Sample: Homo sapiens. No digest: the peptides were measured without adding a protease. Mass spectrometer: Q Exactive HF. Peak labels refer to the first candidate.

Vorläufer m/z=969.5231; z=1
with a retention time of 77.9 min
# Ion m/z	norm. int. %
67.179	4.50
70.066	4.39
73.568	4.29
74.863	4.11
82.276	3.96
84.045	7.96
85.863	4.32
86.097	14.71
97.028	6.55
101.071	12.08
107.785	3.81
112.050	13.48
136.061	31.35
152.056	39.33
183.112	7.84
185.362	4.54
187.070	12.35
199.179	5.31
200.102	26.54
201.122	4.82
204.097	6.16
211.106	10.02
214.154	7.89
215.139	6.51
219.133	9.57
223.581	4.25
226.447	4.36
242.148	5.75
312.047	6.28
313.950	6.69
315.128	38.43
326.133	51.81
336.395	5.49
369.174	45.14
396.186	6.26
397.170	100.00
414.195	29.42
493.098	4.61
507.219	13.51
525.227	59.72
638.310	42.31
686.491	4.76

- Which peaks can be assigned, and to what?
    219.133 y2
  211.106 b2
  326.133 b3
  397.170 b4
  525.227 b5
  638.310 b6
  201.122 y2-H2O
  507.219 b5-H2O
  84.045 a1
  183.112 a2
  369.174 a4
  187.070 DA internal
  200.102 AQ internal
  214.154 QL-CO internal
  215.139 LT internal
  242.148 QL internal
  315.128 DAQ internal
  414.195 VDAQ internal
  86.097 L/I immonium
  101.071 Q immonium

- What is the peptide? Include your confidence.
  [Gln->pyro-Glu]-QVDAQLLTV
Probability: 99%
Not ruled out: nothing close

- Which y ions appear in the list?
  y2.

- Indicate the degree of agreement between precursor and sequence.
  theoretical_mz=969.5251; error=-2.1 ppm.

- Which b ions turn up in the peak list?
  b2, b3, b4, b5 and b6.

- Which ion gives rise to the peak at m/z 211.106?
  m/z 211.106 corresponds to b2, i.e. the first 2 residues (QV), charge 1+.